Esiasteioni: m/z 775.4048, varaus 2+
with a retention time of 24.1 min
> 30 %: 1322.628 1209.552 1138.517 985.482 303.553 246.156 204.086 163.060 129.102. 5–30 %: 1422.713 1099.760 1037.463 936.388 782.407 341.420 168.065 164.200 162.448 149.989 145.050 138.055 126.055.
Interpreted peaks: 246.156 (y2), 1037.463 (y9), 1138.517 (y10), 1209.552 (y11), 1322.628 (y12)
Leading candidate: KVLATTQMQSTDAR (prob. 0.90)
Matched intensity: 30%; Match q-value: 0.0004; Neutral mass: 1548.795 Da

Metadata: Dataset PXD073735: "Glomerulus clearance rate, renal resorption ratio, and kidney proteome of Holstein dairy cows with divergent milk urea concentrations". Biological source: Bos taurus. Enzymatic digestion was performed using trypsin. The spectra were recorded on Q Exactive HF.